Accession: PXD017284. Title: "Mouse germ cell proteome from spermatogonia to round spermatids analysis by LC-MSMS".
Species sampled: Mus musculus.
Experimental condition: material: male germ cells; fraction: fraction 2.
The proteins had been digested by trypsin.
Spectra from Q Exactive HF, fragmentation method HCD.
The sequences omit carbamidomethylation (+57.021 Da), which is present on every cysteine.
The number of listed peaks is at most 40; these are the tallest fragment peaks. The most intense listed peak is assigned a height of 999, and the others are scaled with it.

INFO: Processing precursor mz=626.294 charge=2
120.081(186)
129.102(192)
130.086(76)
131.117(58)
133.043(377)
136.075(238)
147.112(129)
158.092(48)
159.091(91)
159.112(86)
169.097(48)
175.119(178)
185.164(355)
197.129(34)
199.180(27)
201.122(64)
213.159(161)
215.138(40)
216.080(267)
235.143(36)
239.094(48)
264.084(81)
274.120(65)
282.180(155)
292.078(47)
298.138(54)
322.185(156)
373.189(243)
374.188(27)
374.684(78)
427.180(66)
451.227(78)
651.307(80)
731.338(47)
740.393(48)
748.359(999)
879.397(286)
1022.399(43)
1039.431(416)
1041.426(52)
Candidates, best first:
- VLCMPAEEFR (confidence 99%)
PTMs: only the fixed ones; Formula: C54H86N14O16S2; Intensity explained: 71%; Bonds covered: 7 of 9; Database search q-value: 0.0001; Protein: N-lysine methyltransferase SETD6 (Setd6, Q9CWY3); Neutral mass: 1250.573 Da; Residues the ladder does not order: V1-L2, A6-E7
Fragment matches:
748.359  y6
1039.431  y8
133.043  imm. C(cam)
185.164  a2
879.397  y7
373.189  b3
120.081  imm. F
175.119  y1
213.159  b2
322.185  y2
264.084  CM-CO internal
651.307  y5
451.227  y3
374.684  y6^2+
427.180  PAEE internal
274.120  LC internal
298.138  PAE internal
169.097  PA internal
158.092  y1-NH3
292.078  CM internal
731.338  y6-NH3
1022.399  y8-NH3